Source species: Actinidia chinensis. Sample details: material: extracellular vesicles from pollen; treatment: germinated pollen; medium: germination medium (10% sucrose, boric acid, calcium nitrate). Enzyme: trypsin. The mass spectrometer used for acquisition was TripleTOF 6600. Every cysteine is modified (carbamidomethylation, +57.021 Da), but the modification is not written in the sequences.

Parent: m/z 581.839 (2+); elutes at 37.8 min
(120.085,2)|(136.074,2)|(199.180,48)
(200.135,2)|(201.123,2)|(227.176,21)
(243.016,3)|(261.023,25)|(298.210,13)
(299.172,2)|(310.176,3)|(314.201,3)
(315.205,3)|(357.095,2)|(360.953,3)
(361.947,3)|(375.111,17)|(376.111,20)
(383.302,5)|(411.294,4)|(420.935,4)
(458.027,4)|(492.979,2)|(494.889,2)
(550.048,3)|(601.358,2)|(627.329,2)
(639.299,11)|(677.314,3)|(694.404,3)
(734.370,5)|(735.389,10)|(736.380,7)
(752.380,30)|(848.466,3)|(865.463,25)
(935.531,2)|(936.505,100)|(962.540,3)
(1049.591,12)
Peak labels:
y2 +YK: 310.176
y5 +DDV: 639.299
y6 +I: 752.380
y7 +L: 865.463
y8 +A: 936.505
y9 +L: 1049.591
b2 +LL: 227.176
b3 +A: 298.210
b4 +L: 411.294
y6-H2O: 734.370
a2: 199.180
a4: 383.302
immonium Y: 136.074
Matches:
- LLALIDDVYK (prob. 99%)
Mods: none
Elemental formula: C55H91N11O16
Share of listed intensity explained: 67%
From protein: Eukaryotic translation initiation factor 3 subunit F (CEY00_Acc03724, A0A2R6RTH6)
Location: 203-212
Observed mass: 1161.663 Da
Order taken from the database: D6-V8, Y9-K10